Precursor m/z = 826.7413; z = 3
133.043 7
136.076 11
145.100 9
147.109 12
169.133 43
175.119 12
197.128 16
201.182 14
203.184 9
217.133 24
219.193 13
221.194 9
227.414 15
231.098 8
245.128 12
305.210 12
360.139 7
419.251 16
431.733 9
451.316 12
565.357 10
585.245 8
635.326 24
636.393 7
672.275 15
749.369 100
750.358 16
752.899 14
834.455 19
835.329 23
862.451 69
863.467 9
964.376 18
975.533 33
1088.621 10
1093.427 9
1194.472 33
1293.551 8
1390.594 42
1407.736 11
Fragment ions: 175.119 is y1 +R, 585.245 is y4 +YC(+57.02)S, 672.275 is y5 +S, 835.329 is y6 +Y, 964.376 is y7 +E, 1093.427 is y8 +E, 1194.472 is y9 +T, 1293.551 is y10 +V, 1390.594 is y11 +P, 419.251 is b1 +(+304.21)-N, 635.326 is b3 +TD, 749.369 is b4 +N, 862.451 is b5 +I, 975.533 is b6 +L, 1088.621 is b7 +L, 245.128 is y2-NH3, 834.455 is a5, 169.133 is internal-PV-CO, 197.128 is internal-PV, 231.098 is internal-TE, 360.139 is internal-TEE, 133.043 is imm(C(cam)), 136.076 is imm(Y), 305.210 is tag ion
Sequence: (+304.21)-NTDNILLPVTEEYSYC(+57.02)SR
Confidence: firm
Molecular formula: C100[13C]7H168N27[15N]O37S
Source protein: Multimerin-1 (MMRN1, A0A452FPQ0)
Protein positions: 1019-1036
Measured neutral mass: 2477.202 Da
Order not shown by the fragments: T2-D3, Y15-S17

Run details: Source organism: Capra hircus. Sample details: strain: Anhui white goat; material: ovary; itraq mix: prepubertal and pubertal ovaries. Digestion was done with trypsin. Mass spectrometer: Q Exactive HF.